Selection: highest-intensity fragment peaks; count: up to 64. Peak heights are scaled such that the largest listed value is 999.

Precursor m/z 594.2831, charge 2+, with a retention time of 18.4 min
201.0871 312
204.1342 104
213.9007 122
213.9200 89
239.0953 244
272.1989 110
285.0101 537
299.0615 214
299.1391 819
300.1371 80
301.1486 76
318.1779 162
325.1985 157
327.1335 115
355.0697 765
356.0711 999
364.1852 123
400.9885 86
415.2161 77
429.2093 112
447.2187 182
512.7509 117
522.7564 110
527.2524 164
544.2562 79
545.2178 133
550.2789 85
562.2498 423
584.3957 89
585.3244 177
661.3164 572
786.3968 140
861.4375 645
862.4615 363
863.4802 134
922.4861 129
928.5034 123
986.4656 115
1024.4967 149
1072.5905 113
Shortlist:
  YYK(lac)VDENGK (0.90)
Molecular formula: C53H78N12O19; Precursor mass error: +0.9 ppm; Explained intensity: 43%; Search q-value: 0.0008; Taxon: Homo sapiens; Neutral mass: 1186.552 Da; Order taken from the database: G8-K9
Peak labels:
y2 204.13
a2 299.14
y3-NH3 301.15
y3 318.18
b2 327.13
YK(lac) internal 364.19
K(lac)VD internal 415.22
y4-H2O 429.21
y4 447.22
y8 2+ 512.75
b3 527.25
y5-NH3 545.22
y5 562.25
y6 661.32
y7 861.44
y8 1024.50

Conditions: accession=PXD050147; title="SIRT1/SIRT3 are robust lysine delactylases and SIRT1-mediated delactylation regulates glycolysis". Sample origin: Homo sapiens. Sample conditions: strain: HepG2; material: cells; health: hepatoblastoma; genotype: wild type; extract: lysine lactylation peptide enrichment (pan anti-Kla). Proteins were subjected to digestion with trypsin. Tandem mass spectra were obtained on Q Exactive HF by means of HCD fragmentation.